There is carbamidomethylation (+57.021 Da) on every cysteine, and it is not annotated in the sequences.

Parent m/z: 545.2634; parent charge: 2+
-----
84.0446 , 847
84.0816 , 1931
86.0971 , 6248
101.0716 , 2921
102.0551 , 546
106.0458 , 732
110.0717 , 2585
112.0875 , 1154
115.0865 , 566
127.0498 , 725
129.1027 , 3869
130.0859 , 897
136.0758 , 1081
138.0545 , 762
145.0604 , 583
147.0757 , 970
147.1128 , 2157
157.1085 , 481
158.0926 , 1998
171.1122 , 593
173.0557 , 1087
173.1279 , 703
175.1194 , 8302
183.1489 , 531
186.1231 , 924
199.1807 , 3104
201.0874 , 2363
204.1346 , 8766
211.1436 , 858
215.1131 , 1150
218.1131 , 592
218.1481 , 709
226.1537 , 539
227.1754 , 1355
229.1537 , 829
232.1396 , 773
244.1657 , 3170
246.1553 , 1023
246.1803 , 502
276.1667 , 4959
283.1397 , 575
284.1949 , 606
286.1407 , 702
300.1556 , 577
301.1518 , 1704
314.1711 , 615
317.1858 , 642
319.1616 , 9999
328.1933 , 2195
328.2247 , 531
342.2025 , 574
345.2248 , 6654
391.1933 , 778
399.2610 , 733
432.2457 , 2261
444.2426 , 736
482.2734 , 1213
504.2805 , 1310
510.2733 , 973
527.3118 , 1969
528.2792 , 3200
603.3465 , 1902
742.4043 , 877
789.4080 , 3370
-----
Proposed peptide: GDQGEVIDTR
Conf.: 0.99
Modified residues: none; Formula: C43H72N14O19; Error: +2.2 ppm; Intensity explained: 32%; Backbone bonds with an ion: 7 of 9; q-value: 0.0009; Protein's organism: Streptomyces rimosus; Residues the ladder does not order: G1-D2, G4-E5
Annotated peaks:
ion	m/z
y1	175.12
imm L/I	86.10
y2	276.17
y7	789.41
imm Q	101.07
y1-NH3	158.09
y5	603.35
y4	504.28
imm R-NH3	112.09
b2	173.06
imm E-H2O	84.04
y3	391.19
int GEV	286.14
a2	145.06
int EVI	342.20
imm E	102.06
y1-H2O	157.11

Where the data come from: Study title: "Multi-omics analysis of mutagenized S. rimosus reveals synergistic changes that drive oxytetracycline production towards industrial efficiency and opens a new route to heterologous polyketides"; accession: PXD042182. Source organism: Streptomyces rimosus subsp. rimosus. Recorded for this sample: material: cells. Proteins were subjected to digestion with trypsin. Tandem mass spectra were obtained on Q Exactive HF. Note that fragments of known charge are reported as if singly charged.